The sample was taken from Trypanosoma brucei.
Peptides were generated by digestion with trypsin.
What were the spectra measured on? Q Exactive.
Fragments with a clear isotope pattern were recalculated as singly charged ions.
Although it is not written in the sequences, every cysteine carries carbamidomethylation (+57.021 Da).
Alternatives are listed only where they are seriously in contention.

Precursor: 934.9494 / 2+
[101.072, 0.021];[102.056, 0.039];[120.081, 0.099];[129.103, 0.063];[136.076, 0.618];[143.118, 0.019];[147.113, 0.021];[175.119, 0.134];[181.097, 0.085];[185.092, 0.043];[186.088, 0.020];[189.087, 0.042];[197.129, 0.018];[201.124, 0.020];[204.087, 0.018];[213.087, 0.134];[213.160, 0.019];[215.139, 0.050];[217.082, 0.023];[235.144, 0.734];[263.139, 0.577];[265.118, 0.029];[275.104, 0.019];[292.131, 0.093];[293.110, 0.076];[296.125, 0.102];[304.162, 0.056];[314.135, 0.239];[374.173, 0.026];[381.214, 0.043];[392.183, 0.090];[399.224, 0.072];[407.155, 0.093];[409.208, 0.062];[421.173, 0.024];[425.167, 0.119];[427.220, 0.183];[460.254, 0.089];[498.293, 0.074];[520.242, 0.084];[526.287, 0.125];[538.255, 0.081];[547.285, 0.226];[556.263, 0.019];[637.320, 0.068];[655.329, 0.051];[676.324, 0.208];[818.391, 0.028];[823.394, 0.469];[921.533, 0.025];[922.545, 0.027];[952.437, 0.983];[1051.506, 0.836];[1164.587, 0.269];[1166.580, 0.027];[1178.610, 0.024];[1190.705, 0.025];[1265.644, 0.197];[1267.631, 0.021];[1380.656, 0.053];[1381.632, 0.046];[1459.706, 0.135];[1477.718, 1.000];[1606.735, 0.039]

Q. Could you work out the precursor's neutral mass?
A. In daltons, 1867.884, from (m/z − 1.00728) × 2.

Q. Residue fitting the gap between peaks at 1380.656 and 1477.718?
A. The two peaks differ by 97.062; this matches proline (P), residue mass 97.053.

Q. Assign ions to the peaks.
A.
175.119  y1 +R
304.162  y2 +E
460.254  y4 +GV
547.285  y5 +S
676.324  y6 +E
823.394  y7 +F
952.437  y8 +E
1051.506  y9 +V
1164.587  y10 +L
1265.644  y11 +T
1380.656  y12 +D
1477.718  y13 +P
263.139  b2 +VY
392.183  b3 +E
818.391  b7
1459.706  y13-H2O
374.173  b3-H2O
235.144  a2
185.092  internal PD-CO
189.087  internal DT-CO
197.129  internal TL-H2O
213.087  internal PD
213.160  internal LV
215.139  internal TL
217.082  internal DT
296.125  internal PDT-H2O
314.135  internal PDT
421.173  internal FESG
427.220  internal PDTL
526.287  internal PDTLV
655.329  internal PDTLVE
102.056  imm. E
120.081  imm. F
136.076  imm. Y

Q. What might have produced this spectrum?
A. VYEPDTLVEFESGVER
ID confidence: firm
Runners-up: -

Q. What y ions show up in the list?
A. y1, y2, y4, y5, y6, y7, y8, y9, y10, y11, y12 and y13.